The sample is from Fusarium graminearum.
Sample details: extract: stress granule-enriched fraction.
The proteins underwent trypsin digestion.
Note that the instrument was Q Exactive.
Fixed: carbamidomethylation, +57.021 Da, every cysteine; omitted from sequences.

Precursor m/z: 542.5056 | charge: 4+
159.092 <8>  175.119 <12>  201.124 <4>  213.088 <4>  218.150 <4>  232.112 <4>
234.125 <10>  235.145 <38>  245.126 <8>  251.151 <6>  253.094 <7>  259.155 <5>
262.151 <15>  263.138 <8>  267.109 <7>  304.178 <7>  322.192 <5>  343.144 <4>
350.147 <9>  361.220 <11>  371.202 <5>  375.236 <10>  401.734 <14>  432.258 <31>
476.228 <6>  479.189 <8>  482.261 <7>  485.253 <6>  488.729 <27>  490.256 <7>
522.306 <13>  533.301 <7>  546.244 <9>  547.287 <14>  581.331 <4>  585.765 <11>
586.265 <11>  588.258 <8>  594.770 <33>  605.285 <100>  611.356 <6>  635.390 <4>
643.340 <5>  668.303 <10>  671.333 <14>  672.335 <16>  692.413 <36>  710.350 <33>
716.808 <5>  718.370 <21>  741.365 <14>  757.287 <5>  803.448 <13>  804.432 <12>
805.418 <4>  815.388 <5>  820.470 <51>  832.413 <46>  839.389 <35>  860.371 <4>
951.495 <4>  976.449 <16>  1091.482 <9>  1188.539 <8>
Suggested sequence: RFWDLNFPDHEYDAVSR
Match probability: 99%
Next best: none
Modifications: none
Chemical formula: C99H135N27O29
Calculated monoisotopic mass: 2165.9919 Da
Error: +0.6 ppm
Bonds covered: 15 of 16
Species: Gibberella zeae
Neutral mass: 2165.993 Da
Residues the ladder does not order: R1-F2
Labelled peaks:
175.119,y_1
262.151,y_2
361.220,y_3
432.258,y_4
547.287,y_5
710.350,y_6
839.389,y_7
976.449,y_8
488.729,y_8 2+
1091.482,y_9
546.244,y_9 2+
1188.539,y_10
594.770,y_10 2+
668.303,y_11 2+
304.178,b_2
490.256,b_3
605.285,b_4
718.370,b_5
832.413,b_6
245.126,y_2-NH3
585.765,y_10-H2O 2+
716.808,y_12-NH3 2+
588.258,b_4-NH3
815.388,b_6-NH3
213.088,internal PD
253.094,internal DH
267.109,internal HE
350.147,internal PDH
479.189,internal PDHE
159.092,immonium W
586.265,y_10-H2O 2+ M+1